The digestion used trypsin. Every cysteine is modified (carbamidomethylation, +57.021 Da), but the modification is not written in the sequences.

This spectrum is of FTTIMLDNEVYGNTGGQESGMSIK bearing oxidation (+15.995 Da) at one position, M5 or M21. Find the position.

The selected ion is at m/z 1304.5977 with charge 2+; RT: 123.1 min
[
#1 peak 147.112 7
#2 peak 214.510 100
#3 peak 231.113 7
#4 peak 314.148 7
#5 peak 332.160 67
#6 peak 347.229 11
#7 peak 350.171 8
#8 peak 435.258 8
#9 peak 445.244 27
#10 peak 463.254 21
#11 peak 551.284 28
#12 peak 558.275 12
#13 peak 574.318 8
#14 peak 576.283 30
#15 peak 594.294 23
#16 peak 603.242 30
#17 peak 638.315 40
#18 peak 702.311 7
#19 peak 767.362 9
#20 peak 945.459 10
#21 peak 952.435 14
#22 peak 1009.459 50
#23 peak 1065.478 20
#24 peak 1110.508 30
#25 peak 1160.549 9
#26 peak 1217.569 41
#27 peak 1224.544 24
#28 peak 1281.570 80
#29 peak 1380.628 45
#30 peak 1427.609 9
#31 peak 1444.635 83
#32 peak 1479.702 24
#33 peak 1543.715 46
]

The modification is located at M21, i.e. FTTIMLDNEVYGNTGGQESGM[Oxidation]SIK. y10 at 1009.459, y13 at 1281.570 and y14 at 1444.635: consistent with M21, not with M5.

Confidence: near certain
Matched peaks:
1444.635 → y14
1281.570 → y13
332.160 → b3-H2O
1009.459 → y10
1543.715 → y15
1380.628 → y14-CH4SO
1217.569 → y13-CH4SO
638.315 → y6
576.283 → b5-H2O
1110.508 → y11
551.284 → y5
445.244 → b4-H2O
1224.544 → y12
1479.702 → y15-CH4SO
594.294 → b5
463.254 → b4
952.435 → y9
347.229 → y3
945.459 → y10-CH4SO
1160.549 → y12-CH4SO
767.362 → y7
1427.609 → y14-NH3
435.258 → a4
350.171 → b3
574.318 → y6-CH4SO
147.112 → y1
231.113 → b2-H2O